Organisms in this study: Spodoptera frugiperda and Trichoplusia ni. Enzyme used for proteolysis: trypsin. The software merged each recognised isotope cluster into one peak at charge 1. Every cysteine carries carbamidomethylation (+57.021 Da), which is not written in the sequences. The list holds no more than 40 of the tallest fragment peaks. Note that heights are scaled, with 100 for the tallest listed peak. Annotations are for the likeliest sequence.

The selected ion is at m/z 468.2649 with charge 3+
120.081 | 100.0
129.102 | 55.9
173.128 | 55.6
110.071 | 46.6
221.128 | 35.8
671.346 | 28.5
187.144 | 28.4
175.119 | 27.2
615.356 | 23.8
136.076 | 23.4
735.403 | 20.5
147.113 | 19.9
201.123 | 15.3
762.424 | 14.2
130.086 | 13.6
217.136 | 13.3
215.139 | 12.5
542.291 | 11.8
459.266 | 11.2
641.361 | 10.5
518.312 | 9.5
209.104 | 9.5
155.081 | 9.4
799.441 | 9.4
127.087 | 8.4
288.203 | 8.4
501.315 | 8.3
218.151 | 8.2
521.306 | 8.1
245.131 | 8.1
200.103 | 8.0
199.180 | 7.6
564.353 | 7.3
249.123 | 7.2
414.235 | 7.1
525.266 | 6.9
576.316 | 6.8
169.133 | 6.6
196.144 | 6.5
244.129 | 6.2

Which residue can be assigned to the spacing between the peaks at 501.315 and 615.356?
The two peaks differ by 114.041; this matches asparagine (N), residue mass 114.043.

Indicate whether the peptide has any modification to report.
None to report.

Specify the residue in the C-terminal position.
R = arginine.

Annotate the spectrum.
175.119 is y1, 288.203 is y2, 501.315 is y4, 615.356 is y5, 762.424 is y6, 244.129 is b2, 414.235 is b4, 542.291 is b5, 641.361 is b6, 525.266 is b5-NH3, 120.081 is imm. F

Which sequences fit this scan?
KDVAQVFNNVLR (firm, 99%)

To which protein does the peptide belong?
Protein Mo25 (LOC118273722, A0A2H1W183, Spodoptera frugiperda), residues 93 to 104.